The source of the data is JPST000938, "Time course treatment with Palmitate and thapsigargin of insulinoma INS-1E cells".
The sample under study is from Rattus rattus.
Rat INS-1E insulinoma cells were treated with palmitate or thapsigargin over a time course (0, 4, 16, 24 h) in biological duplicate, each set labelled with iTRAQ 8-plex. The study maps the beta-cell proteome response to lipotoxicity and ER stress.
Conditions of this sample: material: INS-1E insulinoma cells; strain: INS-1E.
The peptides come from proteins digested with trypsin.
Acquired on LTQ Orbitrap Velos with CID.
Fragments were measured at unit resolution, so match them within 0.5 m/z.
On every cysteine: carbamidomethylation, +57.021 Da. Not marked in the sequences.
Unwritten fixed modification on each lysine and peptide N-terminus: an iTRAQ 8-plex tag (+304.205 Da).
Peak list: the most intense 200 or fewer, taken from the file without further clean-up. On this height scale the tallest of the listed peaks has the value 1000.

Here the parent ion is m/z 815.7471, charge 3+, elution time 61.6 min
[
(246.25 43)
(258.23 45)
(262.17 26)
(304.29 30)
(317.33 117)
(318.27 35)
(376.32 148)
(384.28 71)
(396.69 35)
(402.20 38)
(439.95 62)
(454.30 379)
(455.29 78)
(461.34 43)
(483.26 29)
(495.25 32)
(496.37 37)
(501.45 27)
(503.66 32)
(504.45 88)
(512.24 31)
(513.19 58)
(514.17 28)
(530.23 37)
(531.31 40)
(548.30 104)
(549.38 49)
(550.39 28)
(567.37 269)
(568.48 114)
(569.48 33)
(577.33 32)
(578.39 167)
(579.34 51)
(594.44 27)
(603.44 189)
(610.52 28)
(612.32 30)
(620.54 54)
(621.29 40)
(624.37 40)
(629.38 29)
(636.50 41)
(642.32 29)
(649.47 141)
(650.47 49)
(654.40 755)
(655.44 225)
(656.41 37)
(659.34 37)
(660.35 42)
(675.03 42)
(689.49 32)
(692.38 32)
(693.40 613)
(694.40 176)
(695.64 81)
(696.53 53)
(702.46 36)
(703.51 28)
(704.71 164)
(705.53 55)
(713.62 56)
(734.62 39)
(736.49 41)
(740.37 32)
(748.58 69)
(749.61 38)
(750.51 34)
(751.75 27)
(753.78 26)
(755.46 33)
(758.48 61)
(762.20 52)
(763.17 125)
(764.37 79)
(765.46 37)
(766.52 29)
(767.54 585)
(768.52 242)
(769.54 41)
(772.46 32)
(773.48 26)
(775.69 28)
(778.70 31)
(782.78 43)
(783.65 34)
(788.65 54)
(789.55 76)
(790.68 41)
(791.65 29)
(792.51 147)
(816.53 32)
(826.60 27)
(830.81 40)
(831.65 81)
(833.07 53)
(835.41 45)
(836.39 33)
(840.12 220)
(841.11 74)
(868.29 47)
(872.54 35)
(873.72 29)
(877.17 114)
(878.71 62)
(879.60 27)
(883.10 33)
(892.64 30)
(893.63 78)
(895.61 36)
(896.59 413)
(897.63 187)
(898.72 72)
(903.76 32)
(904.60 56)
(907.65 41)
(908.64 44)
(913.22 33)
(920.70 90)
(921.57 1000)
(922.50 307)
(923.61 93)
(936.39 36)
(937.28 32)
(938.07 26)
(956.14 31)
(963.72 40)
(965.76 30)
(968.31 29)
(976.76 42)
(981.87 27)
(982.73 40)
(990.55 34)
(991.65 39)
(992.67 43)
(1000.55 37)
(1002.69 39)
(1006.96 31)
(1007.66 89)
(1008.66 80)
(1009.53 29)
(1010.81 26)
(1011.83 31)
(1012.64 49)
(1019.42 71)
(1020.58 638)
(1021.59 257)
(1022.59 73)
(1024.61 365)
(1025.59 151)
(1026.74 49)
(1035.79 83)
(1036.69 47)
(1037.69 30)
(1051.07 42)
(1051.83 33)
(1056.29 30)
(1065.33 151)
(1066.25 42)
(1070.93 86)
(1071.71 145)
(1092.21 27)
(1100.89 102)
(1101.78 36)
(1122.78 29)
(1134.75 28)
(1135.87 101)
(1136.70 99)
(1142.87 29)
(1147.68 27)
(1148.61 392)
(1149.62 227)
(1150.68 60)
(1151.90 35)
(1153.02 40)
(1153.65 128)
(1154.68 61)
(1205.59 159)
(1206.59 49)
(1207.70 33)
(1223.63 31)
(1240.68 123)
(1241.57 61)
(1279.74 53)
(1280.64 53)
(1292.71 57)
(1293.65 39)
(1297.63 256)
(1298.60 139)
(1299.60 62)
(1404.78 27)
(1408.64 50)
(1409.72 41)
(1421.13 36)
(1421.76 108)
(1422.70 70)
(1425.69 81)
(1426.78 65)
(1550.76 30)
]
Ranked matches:
1. AW(ox)DVEVQGSEQELSLHAAR - 90%
Chemical formula: C98[13C]7H165N30[15N]O36; Error: -1.8 ppm; Explained intensity: 61%; Bond coverage: 17 of 18; Measured neutral mass: 2444.219 Da; Residues whose order the peaks leave open: A18-R19
Fragment annotation: 246.25 is y2; 317.33 is y3; 454.30 is y4; 567.37 is y5; 654.40 is y6; 767.54 is y7; 896.59 is y8; 1024.61 is y9; 1153.65 is y10; 1240.68 is y11; 1297.63 is y12; 649.47 is y12^2; 1425.69 is y13; 763.17 is y14^2; 877.17 is y16^2; 1035.79 is y18^2; 376.32 is b1; 578.39 is b2; 693.40 is b3; 792.51 is b4; 921.57 is b5; 1020.58 is b6; 1148.61 is b7; 1205.59 is b8; 603.44 is b8^2; 1292.71 is b9; 1421.76 is b10; 840.12 is b12^2; 1065.33 is b16^2; 1100.89 is b17^2; 455.29 is y4 13C; 568.48 is y5 13C; 579.34 is b2 13C; 655.44 is y6 13C; 694.40 is b3 13C; 768.52 is y7 13C; 897.63 is y8 13C; 922.50 is b5 13C; 1021.59 is b6 13C; 1025.59 is y9 13C; 1149.62 is b7 13C; 1154.68 is y10 13C; 1206.59 is b8 13C; 1241.57 is y11 13C; 1293.65 is b9 13C; 1298.60 is y12 13C; 1422.70 is b10 13C; 1426.78 is y13 13C